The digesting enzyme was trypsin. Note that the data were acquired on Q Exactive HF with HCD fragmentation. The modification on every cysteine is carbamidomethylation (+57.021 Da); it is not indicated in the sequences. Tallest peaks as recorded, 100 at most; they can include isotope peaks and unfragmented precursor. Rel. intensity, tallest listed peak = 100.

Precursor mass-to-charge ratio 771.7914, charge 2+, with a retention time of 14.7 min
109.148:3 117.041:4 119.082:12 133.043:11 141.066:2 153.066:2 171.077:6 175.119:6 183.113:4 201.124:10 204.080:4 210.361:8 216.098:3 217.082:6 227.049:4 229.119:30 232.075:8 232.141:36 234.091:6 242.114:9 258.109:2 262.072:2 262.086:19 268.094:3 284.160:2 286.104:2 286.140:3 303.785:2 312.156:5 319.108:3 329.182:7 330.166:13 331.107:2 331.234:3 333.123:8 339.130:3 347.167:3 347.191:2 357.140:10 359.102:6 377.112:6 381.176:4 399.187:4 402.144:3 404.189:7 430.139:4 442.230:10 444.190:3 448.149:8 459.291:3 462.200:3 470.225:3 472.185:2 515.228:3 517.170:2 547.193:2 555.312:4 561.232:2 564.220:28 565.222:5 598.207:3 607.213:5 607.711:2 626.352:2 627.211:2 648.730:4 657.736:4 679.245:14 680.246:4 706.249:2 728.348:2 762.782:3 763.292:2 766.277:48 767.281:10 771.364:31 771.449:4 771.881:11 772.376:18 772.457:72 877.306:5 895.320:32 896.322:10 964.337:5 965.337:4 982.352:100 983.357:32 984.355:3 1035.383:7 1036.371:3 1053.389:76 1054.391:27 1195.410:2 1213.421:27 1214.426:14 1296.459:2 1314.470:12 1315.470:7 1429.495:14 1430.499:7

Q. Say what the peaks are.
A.
| m/z | ion |
|---|---|
| 175.119 | y1 |
| 232.141 | y2 |
| 347.167 | y3 |
| 404.189 | y4 |
| 564.220 | y5 |
| 679.245 | y6 |
| 766.277 | y7 |
| 895.320 | y8 |
| 982.352 | y9 |
| 1053.389 | y10 |
| 1213.421 | y11 |
| 607.213 | y11²⁺ |
| 1314.470 | y12 |
| 657.736 | y12²⁺ |
| 1429.495 | y13 |
| 229.119 | b2 |
| 330.166 | b3 |
| 561.232 | b5 |
| 547.193 | y5-NH3 |
| 877.306 | y8-H2O |
| 964.337 | y9-H2O |
| 1035.383 | y10-H2O |
| 1036.371 | y10-NH3 |
| 1195.410 | y11-H2O |
| 598.207 | y11-H2O²⁺ |
| 1296.459 | y12-H2O |
| 648.730 | y12-H2O²⁺ |
| 706.249 | y13-H2O²⁺ |
| 312.156 | b3-H2O |
| 472.185 | b4-H2O |
| 201.124 | a2 |
| 762.782 | prec-H2O²⁺ |
| 204.080 | CA-CO internal |
| 217.082 | DT internal |
| 232.075 | CA internal |
| 234.091 | TC-CO internal |
| 262.086 | TC internal |
| 319.108 | CAS internal |
| 333.123 | TCA internal |
| 359.102 | DTC-H2O internal |
| 377.112 | DTC internal |
| 448.149 | DTCA internal |
| 133.043 | imm C(cam) |
| 565.222 | y5+i |
| 607.711 | y11²⁺+i |
| 680.246 | y6+i |
| 767.281 | y7+i |
| 896.322 | y8+i |
| 965.337 | y9-H2O+i |
| 983.357 | y9+i |
| 984.355 | y9+2i |
| 1054.391 | y10+i |
| 1214.426 | y11+i |
| 1315.470 | y12+i |
| 1430.499 | y13+i |

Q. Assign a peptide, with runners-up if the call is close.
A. IDTCASESDCGDGR (0.99)

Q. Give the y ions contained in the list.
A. y1, y2, y3, y4, y5, y6, y7, y8, y9, y10, y11, y12 and y13.

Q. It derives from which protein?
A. Uncharacterized protein LOC116303314 (LOC116303314, A0A6P8IP87, Actinia tenebrosa), residues 120 to 133.